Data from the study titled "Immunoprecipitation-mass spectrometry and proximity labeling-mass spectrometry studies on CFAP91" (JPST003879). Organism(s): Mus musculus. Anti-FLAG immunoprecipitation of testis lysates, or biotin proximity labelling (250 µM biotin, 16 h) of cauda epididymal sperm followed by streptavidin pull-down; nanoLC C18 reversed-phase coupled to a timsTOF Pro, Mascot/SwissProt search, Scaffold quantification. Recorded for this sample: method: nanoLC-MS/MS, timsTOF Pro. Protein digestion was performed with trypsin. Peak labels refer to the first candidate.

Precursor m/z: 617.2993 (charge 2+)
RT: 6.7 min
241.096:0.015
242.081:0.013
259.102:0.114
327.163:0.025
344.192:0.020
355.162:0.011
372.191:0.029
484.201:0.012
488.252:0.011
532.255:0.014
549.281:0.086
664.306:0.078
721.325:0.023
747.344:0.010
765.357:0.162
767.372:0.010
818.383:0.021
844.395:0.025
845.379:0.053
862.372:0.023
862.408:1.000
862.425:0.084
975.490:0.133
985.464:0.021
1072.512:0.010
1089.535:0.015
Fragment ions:
  549.28 y4
  664.31 y5 +D
  765.36 y6 +T
  862.41 y7 +P
  975.49 y8 +L
  488.25 y8++
  1089.54 y9 +N
  259.10 b2 +[+57.0215]-SN
  372.19 b3 +L
  532.26 y4-NH3
  747.34 y6-H2O
  844.40 y7-H2O
  845.38 y7-NH3
  1072.51 y9-NH3
  241.10 b2-H2O
  242.08 b2-NH3
  355.16 b3-NH3
  344.19 a3
Ranking:
1. [+57.0215]-SNLPTDC[+57.0215]TLR - strong
PTMs: carbamidomethylation on the N-terminus and carbamidomethylation on C7 | Formula: C49H84N16O19S | Mass error: +1.7 ppm | Explained intensity: 89% | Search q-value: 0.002 | From protein: Cilia- and flagella-associated protein 251 (Cfap251, E9Q743) | Location: 711-720 | Organism: Mus musculus | Neutral mass: 1232.584 Da